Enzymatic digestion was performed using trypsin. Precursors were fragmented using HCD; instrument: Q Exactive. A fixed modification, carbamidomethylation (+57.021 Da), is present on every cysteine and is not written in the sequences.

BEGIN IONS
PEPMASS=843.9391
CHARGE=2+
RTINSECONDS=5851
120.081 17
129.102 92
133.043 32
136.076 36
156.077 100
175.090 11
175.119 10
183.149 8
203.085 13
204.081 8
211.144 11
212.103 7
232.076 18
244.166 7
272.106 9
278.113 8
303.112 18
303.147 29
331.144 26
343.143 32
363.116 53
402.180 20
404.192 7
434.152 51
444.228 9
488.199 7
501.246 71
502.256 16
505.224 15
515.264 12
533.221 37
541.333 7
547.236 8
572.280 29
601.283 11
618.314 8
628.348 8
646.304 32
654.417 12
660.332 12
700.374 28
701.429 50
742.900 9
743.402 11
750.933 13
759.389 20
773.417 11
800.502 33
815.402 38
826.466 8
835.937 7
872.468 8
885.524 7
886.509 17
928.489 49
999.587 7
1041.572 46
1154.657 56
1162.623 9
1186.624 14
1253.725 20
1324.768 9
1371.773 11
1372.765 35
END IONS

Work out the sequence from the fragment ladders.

The 2+ precursor at m/z 843.9391 corresponds to a neutral mass of 1685.864 Da.

Series: y; read from: C-terminus; start: water plus a proton (19.018):
y1 156.077: +137.059 = H
y2 303.147: +147.070 = F
y3 404.192: +101.045 = T
y4 501.246: +97.054 = P
y5 572.280: +71.034 = A
y6 700.374: +128.094 = K
y7 815.402: +115.028 = D
y8 928.489: +113.087 = L/I
y9 1041.572: +113.083 = L/I
y10 1154.657: +113.085 = L/I
y11 1253.725: +99.068 = V
y12 1324.768: +71.043 = A
Between the last y ion and the whole peptide (MH+): 362.10 = a gap of unknown composition

b ladder, starting at 1.007 for a proton, read from the N-terminus:
b2 203.085: +202.078 = a gap that could be A + M, or D + S, or T + T
b3 363.116: +160.031 = C(+57.02)
b4 434.152: +71.036 = A
b5 533.221: +99.069 = V
b6 646.304: +113.083 = L/I
b7 759.389: +113.085 = L/I
b8 872.468: +113.079 = L/I
b 1186.624: +314.156 = a gap that could be K + W, or Q + W

What the steps support is <202.078>CAVLLLDKAPTFH; they leave the rest open. Mass does not tell L from I, so L stands for either.

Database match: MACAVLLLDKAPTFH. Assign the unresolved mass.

The gap of 202.078 is MA, calculated 202.078.
Its calculated mass is 1685.863 Da, and the precursor gives 1685.864.

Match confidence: 0.99
Ion assignments:
* 156.077 = y1
* 303.147 = y2
* 404.192 = y3
* 501.246 = y4
* 572.280 = y5
* 700.374 = y6
* 815.402 = y7
* 928.489 = y8
* 1041.572 = y9
* 1154.657 = y10
* 1253.725 = y11
* 1324.768 = y12
* 742.900 = y13++
* 203.085 = b2
* 363.116 = b3
* 434.152 = b4
* 533.221 = b5
* 646.304 = b6
* 759.389 = b7
* 872.468 = b8
* 1186.624 = b11
* 175.090 = a2
* 505.224 = a5
* 618.314 = a6
* 204.081 = internal AC-CO
* 232.076 = internal AC
* 303.112 = internal ACA
* 331.144 = internal CAV
* 402.180 = internal ACAV
* 444.228 = internal CAVL
* 120.081 = Imm-F
* 133.043 = Imm-C(cam)
* 743.402 = y13++ 13C